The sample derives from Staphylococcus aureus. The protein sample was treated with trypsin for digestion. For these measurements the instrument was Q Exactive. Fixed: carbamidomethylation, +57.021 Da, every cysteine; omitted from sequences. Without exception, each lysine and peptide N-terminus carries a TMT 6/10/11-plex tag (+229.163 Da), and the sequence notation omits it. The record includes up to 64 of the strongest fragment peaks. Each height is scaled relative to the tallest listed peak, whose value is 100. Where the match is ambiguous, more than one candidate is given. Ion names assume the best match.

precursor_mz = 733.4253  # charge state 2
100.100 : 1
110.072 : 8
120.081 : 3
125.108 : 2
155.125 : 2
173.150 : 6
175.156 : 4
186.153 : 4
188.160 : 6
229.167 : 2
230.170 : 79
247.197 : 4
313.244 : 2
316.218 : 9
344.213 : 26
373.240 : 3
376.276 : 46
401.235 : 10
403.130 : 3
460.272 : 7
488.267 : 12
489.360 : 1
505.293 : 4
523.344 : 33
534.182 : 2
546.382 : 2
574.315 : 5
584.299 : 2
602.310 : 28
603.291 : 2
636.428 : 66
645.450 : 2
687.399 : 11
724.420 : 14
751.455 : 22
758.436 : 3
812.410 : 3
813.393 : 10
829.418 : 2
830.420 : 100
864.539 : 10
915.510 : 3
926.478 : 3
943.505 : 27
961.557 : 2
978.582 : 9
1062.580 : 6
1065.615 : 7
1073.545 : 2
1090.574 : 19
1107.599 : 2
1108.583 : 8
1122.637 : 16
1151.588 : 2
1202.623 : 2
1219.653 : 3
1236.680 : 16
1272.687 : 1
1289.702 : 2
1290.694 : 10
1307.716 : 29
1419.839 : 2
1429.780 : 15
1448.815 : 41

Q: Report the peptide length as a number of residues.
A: It contains 9 residues.

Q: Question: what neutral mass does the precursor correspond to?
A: The value is 1464.836 Da, the product of (m/z − 1.00728) and 2.

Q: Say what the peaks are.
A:
m/z 376.276: y1 +K
m/z 523.344: y2 +F
m/z 636.428: y3 +L
m/z 751.455: y4 +D
m/z 864.539: y5 +L
m/z 978.582: y6 +N
m/z 1065.615: y7 +S
m/z 1122.637: y8 +G
m/z 344.213: b1 +N
m/z 401.235: b2 +G
m/z 488.267: b3 +S
m/z 602.310: b4 +N
m/z 830.420: b6 +LD
m/z 943.505: b7 +L
m/z 1090.574: b8 +F
m/z 961.557: y6-NH3
m/z 584.299: b4-H2O
m/z 812.410: b6-H2O
m/z 813.393: b6-NH3
m/z 926.478: b7-NH3
m/z 1073.545: b8-NH3
m/z 316.218: a1
m/z 373.240: a2
m/z 460.272: a3
m/z 574.315: a4
m/z 915.510: a7
m/z 1062.580: a8
m/z 724.420: precursor-H2O++
m/z 120.081: Imm-F
m/z 230.170: intact tag

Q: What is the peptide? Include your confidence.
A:
1. NGSNLDLFK	99%

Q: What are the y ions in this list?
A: y1, y2, y3, y4, y5, y6, y7 and y8.

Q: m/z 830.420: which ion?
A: The peak at m/z 830.420 comes from b6, that is, the first 6 residues (NGSNLD), charge 1+.

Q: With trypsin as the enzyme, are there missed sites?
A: Missed sites: 0.